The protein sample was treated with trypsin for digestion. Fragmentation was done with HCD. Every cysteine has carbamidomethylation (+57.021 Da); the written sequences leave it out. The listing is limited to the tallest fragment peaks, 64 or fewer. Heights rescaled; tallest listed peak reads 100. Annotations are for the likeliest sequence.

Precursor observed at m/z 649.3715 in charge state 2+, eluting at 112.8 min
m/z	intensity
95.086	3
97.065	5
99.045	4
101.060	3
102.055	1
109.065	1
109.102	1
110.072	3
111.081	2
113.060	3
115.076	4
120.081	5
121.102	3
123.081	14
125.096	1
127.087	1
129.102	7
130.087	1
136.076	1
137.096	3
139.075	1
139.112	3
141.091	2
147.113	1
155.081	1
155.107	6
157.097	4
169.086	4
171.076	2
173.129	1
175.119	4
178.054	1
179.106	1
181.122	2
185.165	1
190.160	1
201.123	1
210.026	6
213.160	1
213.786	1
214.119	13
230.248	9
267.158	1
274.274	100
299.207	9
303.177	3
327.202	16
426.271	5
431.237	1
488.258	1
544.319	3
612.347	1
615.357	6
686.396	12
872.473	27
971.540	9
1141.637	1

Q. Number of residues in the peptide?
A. The peptide has 12 residues.

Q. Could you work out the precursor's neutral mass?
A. Mass (neutral) 1296.728 Da, computed as (m/z − 1.00728) × 2.

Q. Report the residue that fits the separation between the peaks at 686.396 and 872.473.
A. The gap is 186.077, which matches tryptophan (W), residue mass 186.079.

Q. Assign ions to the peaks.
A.
ion	m/z
y8	872.47
b3	327.20
b2	214.12
y7	686.40
a3	299.21
y9	971.54
a1	129.10
y6	615.36
b4	426.27
y1	175.12
b1	157.10
y3	303.18
y5	544.32
b5	612.35
y11	1141.64
y4	431.24

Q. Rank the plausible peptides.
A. (+43.01)-LGLVWAALQGAR
Probability: 0.99

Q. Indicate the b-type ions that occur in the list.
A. b1, b2, b3, b4 and b5.

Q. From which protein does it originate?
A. Laminin subunit alpha-5 (LAMA5, O15230), residues 2583 to 2594.

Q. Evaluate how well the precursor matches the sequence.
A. Referenced to the computed m/z of 649.3724, the error is -1.4 ppm.

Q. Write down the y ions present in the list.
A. y1, y3, y4, y5, y6, y7, y8, y9 and y11.